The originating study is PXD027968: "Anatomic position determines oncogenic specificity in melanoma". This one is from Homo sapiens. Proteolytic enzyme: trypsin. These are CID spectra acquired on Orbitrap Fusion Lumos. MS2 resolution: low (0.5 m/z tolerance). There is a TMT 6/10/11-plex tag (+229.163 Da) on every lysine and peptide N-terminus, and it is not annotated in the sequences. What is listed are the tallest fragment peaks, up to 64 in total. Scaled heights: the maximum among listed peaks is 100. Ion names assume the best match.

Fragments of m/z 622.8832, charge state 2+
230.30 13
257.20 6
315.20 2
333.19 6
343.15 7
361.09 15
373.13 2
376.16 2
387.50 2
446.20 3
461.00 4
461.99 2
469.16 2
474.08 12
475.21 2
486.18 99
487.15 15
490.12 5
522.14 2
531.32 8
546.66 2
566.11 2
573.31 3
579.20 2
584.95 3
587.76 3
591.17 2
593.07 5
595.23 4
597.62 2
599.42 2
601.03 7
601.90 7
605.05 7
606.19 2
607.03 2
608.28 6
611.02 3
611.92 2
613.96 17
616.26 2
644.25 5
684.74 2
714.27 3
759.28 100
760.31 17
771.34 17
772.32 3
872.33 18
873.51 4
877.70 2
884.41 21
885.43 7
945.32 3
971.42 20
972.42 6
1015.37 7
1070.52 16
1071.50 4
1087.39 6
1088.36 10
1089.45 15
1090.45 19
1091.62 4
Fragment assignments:
m/z 759.28: b5
m/z 486.18: y4
m/z 884.41: y8
m/z 971.42: b7
m/z 872.33: b6
m/z 760.31: b5 isotope
m/z 771.34: y7
m/z 613.96: prec-H2O++
m/z 1070.52: b8
m/z 487.15: y4 isotope
m/z 361.09: b1
m/z 474.08: b2
m/z 531.32: b3
m/z 885.43: y8 isotope
m/z 972.42: b7 isotope
m/z 333.19: a1
m/z 644.25: b4
m/z 1071.50: b8 isotope
m/z 873.51: b6 isotope
m/z 772.32: y7 isotope
m/z 714.27: y6
m/z 446.20: a2
m/z 475.21: b2 isotope
m/z 469.16: y4-NH3
m/z 373.13: y3
Best hit: MLGLDLVVR
Conf.: confident
Mods: only the fixed ones
Formula: C53[13C]4H102N13[15N]O14S
Calculated mass: 1243.7525 Da
Precursor mass error: -0.5 ppm
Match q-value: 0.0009
Residues whose order the peaks leave open: none